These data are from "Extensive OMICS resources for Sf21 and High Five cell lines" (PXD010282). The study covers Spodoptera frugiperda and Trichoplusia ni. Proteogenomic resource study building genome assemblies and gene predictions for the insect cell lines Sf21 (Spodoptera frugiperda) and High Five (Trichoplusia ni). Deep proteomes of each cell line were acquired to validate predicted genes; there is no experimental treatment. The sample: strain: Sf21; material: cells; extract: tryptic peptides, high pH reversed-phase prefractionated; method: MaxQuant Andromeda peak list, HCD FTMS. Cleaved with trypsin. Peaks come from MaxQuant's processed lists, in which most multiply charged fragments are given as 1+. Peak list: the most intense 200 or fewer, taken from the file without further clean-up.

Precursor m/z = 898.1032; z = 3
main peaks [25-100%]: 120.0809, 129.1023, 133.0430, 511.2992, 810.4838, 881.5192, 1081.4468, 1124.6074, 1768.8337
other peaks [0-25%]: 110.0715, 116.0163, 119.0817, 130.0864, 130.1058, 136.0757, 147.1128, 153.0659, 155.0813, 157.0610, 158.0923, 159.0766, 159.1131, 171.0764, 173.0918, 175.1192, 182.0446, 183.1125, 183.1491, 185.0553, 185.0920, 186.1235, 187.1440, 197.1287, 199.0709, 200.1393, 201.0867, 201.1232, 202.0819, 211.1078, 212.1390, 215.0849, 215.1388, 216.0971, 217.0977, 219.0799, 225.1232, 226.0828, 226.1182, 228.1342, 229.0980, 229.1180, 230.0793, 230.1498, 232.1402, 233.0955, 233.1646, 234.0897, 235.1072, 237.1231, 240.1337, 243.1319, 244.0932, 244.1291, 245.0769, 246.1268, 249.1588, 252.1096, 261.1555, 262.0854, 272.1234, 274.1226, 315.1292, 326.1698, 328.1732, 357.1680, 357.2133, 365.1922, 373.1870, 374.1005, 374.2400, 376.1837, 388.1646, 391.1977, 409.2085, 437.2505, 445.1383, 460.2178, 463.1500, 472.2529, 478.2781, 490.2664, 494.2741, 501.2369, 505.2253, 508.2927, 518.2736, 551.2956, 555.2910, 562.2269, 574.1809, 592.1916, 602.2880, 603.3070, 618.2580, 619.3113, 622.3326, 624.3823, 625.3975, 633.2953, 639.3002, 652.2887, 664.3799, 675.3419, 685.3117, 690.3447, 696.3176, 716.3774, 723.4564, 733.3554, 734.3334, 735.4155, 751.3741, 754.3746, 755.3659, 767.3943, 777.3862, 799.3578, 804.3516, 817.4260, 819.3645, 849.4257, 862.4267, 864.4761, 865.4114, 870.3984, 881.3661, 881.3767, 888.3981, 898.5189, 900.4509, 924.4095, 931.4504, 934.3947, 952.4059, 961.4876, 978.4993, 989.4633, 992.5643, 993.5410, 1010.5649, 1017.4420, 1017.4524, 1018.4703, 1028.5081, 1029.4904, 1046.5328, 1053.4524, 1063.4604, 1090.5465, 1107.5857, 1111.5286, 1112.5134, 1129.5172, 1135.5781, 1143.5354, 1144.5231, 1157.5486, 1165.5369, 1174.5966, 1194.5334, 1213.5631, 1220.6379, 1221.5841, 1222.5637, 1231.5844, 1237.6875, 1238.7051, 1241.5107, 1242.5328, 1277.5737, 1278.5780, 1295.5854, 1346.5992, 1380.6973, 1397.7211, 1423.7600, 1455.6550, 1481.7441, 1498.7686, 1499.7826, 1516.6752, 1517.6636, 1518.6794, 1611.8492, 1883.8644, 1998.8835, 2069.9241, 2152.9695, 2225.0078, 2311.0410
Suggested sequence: FDKVEDM(+15.99)AELTC(+57.02)LNEASVLHNIK
Confidence: 98%
Modifications: oxidation on M7 and carbamidomethylation on C12 | Calculated mass: 2691.2884 Da | Precursor mass error: -0.2 ppm | Precursor neutral mass: 2691.288 Da | Residues whose order the peaks leave open: F1-K3, N21-I22
Assigned peaks: y1 = 147.1128, y3 = 374.2400, y4 = 511.2992, y5 = 624.3823, y6 = 723.4564, y7 = 810.4838, y8 = 881.5192, y9 = 1010.5649, y10 = 1124.6074, y11 = 1237.6875, y12 = 1397.7211, y13 = 1498.7686, y14 = 1611.8492, b3 = 391.1977, b4 = 490.2664, b5 = 619.3113, b6 = 734.3334, b7 = 881.3661, b8 = 952.4059, b9 = 1081.4468, b10 = 1194.5334, b11 = 1295.5854, y1-H2O = 129.1023, y1-NH3 = 130.0864, y3-NH3 = 357.2133, y4-NH3 = 494.2741, y9-NH3 = 993.5410, y10-NH3 = 1107.5857, y12-NH3 = 1380.6973, y13-NH3 = 1481.7441, b3-H2O = 373.1870, b4-H2O = 472.2529, b4-NH3^2 = 237.1231, b5-NH3 = 602.2880, b8-H2O = 934.3947, b9-CH4SO = 1017.4524, b11-CH4SO = 1231.5844, b11-H2O = 1277.5737, a2 = 235.1072, a8 = 924.4095, a9 = 1053.4524, AS internal = 159.0766, AE-CO internal = 173.0918, LT-CO internal = 187.1440, LT-H2O internal = 197.1287, LN-CO internal = 200.1393, AE internal = 201.0867, VE-CO internal = 201.1232, VE-H2O internal = 211.1078, LT internal = 215.1388, NE-CO internal = 216.0971, M(+15.99)A internal = 219.0799, EL-H2O internal = 225.1232, NE-H2O internal = 226.0828, LN internal = 228.1342, VE internal = 229.1180, TC(+57.02)-CO internal = 234.0897, EL internal = 243.1319, NE internal = 244.0932, DK internal = 244.1291, ED internal = 245.0769, C(+57.02)L-CO internal = 246.1268, HN internal = 252.1096, TC(+57.02) internal = 262.0854, C(+57.02)L internal = 274.1226, NEA internal = 315.1292, LHN internal = 365.1922, C(+57.02)LN internal = 388.1646, SVLH internal = 437.2505, EDM(+15.99)A internal = 463.1500, LHNI internal = 478.2781, immonium H = 110.0715, immonium F = 120.0809, immonium C(cam) = 133.0430, y1-H2O+i = 130.1058, b11-H2O+i = 1278.5780, y13+i = 1499.7826